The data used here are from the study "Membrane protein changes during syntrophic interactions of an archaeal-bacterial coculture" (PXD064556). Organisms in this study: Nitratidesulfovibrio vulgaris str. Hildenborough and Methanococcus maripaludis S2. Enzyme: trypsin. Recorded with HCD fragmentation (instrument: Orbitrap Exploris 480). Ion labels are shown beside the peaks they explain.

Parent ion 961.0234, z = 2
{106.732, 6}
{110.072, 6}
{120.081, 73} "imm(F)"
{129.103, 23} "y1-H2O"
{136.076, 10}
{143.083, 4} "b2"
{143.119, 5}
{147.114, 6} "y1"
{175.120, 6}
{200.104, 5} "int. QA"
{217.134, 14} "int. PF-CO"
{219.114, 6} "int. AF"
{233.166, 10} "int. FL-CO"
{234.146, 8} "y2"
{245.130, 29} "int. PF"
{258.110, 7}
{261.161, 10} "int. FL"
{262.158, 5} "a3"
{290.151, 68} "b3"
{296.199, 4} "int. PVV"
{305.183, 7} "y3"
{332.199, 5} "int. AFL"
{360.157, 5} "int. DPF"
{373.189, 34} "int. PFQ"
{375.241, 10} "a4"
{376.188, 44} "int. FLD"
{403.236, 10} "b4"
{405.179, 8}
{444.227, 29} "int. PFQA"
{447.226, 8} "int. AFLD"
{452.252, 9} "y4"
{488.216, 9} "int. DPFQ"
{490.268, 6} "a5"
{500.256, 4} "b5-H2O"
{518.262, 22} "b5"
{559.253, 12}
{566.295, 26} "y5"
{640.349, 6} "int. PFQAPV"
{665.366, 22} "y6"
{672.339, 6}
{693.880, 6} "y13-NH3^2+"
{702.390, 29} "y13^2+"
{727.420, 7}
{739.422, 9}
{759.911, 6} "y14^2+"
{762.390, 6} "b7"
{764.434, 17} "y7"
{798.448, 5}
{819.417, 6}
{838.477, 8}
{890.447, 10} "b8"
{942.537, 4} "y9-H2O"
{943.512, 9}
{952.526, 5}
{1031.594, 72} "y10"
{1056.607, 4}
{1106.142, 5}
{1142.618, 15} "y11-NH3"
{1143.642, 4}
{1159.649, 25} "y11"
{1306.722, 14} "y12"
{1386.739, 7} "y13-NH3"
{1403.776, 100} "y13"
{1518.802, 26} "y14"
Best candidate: AAFLDPFQAPVVVNFASK
How sure: 0.99
Modifications: none; Monoisotopic mass: 1920.0145 Da; Matched intensity: 87%; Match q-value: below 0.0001; Protein: High-affinity branched-chain amino acid ABC transporter, perisplasmic amino acid binding protein (DVU_2744, Q727W0); Residues: 142-159; Species: Nitratidesulfovibrio vulgaris; Residues the ladder does not order: A9-V11